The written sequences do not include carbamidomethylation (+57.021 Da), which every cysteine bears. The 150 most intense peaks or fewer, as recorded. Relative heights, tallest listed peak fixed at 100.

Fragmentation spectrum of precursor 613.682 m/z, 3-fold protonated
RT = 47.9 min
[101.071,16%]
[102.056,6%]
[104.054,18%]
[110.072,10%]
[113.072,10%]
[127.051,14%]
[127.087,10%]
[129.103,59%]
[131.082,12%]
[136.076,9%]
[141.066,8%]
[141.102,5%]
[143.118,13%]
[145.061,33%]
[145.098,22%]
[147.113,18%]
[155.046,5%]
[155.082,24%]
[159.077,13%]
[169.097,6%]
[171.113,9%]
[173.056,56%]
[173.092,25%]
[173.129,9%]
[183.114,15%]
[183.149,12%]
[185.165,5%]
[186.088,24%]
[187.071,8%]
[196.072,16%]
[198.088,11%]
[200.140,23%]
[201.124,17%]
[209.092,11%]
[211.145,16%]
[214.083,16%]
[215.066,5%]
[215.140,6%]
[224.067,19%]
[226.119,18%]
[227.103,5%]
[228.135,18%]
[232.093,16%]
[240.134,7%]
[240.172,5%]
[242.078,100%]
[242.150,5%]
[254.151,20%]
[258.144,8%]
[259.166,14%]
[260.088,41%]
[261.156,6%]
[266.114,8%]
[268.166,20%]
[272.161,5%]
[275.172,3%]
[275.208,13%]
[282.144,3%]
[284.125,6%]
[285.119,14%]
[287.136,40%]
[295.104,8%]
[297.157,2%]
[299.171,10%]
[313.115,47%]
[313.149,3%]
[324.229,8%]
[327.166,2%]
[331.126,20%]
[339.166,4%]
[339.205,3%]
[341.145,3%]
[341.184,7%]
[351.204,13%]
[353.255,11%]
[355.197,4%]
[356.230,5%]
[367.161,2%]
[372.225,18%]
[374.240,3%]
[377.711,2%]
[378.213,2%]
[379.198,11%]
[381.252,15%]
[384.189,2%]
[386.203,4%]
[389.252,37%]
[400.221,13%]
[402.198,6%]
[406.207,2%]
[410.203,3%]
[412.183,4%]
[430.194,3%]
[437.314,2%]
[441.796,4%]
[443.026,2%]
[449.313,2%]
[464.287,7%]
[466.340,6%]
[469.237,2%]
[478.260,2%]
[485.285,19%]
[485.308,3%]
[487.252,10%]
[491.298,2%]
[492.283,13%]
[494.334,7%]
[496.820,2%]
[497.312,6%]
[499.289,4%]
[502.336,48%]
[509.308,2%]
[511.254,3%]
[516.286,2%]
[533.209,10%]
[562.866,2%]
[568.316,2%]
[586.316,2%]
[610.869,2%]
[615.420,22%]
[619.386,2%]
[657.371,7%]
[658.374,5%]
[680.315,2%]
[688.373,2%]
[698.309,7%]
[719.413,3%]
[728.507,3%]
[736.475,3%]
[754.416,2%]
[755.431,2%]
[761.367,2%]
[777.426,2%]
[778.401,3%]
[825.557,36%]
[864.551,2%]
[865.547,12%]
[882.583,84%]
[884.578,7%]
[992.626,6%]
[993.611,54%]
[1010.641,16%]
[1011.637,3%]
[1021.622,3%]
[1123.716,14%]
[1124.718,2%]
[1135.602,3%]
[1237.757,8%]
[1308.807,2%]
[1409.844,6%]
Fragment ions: 147.113: y1 +K; 275.208: y2 +K; 389.252: y3 +N; 502.336: y4 +I; 615.420: y5 +I; 728.507: y6 +L; 825.557: y7 +P; 882.583: y8 +G; 441.796: y8++; 1010.641: y9 +Q; 1123.716: y10 +L; 1237.757: y11 +N; 619.386: y11++; 1308.807: y12 +A; 1409.844: y13 +T; 173.056: b2 +DG; 260.088: b3 +S; 331.126: b4 +A; 430.194: b5 +V; 129.103: y1-H2O; 372.225: y3-NH3; 485.308: y4-NH3; 865.547: y8-NH3; 993.611: y9-NH3; 497.312: y9-NH3++; 610.869: y11-NH3++; 155.046: b2-H2O; 242.078: b3-H2O; 313.115: b4-H2O; 412.183: b5-H2O; 698.309: b8-H2O; 145.061: a2; 232.093: a3; 402.198: a5; 127.087: int GP-CO; 131.082: int SA-CO; 141.066: int SA-H2O; 143.118: int AV-CO; 145.098: int TA-CO; 155.082: int GP; 159.077: int SA; 171.113: int AV; 173.092: int TA; 173.129: int VT-CO; 183.114: int VT-H2O; 183.149: int PL-CO; 186.088: int AN; 200.140: int NL-CO; 201.124: int VT; 211.145: int PL; 228.135: int NL; 240.134: int SAV-H2O; 242.150: int LQ; 254.151: int AVT-H2O; 258.144: int SAV; 268.166: int GPL; 272.161: int AVT; 287.136: int TAN; 299.171: int ANL; 324.229: int PLI; 356.230: int INK; 381.252: int GPLI; 386.203: int VTAN; 400.221: int TANL; 437.314: int PLII; 101.071: Imm-Q; 1011.637: y9 M+1; 1124.718: y10 M+1
Match: DGSAVTANLQGPLIINKK
Probability correct: 99%
PTMs: none
Elemental formula: C80H139N23O26
Theoretical neutral mass: 1838.0262 Da
Explained intensity: 72%
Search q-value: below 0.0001
From protein: Flagellar assembly factor FliW (fliW, A0A0B7GXC3)
Precursor neutral mass: 1838.024 Da

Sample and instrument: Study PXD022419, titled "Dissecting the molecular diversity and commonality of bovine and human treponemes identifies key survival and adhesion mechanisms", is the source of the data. Recorded for this sample: material: cell pellet. Enzyme used for proteolysis: trypsin. Acquisition instrument: Q Exactive.